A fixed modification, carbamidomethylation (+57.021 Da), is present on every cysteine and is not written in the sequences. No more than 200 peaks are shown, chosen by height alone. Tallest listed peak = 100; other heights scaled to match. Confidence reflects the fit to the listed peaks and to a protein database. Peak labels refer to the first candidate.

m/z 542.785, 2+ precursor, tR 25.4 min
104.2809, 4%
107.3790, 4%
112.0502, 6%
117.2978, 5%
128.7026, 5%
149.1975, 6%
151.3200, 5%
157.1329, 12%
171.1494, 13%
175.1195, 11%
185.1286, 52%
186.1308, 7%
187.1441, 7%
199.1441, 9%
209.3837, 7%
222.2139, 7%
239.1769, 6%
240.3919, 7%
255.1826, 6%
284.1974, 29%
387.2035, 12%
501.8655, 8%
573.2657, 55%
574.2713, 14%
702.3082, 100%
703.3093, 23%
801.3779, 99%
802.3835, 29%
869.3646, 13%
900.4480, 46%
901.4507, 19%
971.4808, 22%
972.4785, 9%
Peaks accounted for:
ion	m/z
y1	175.1195
y3	387.2035
y5	573.2657
y6	702.3082
y7	801.3779
y8	900.4480
y9	971.4808
b2	185.1286
b3	284.1974
a2	157.1329
VV-CO internal	171.1494
VV internal	199.1441
b2 M+1	186.1308
y5 M+1	574.2713
y6 M+1	703.3093
y7 M+1	802.3835
y8 M+1	901.4507
y9 M+1	972.4785
Rank 1: IAVVEGEPDR
ID confidence: firm, 99%
Molecular formula: C46H77N13O17 | Matched intensity: 85% | Bond coverage: 7 of 9 | Protein: Leucine--tRNA ligase (leuS, A0A0D8FV22) | Protein's organism: Ferrimicrobium acidiphilum | Order not shown by the fragments: G6-E7, P8-D9

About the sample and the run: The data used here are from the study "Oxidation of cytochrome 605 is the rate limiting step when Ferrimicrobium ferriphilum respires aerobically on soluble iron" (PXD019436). The sample was prepared from Ferrimicrobium acidiphilum DSM 19497. Sample details: strain: DSM 19497; material: cells. Proteins were subjected to digestion with trypsin. The mass spectrometer used was Orbitrap Fusion, with HCD as the fragmentation method.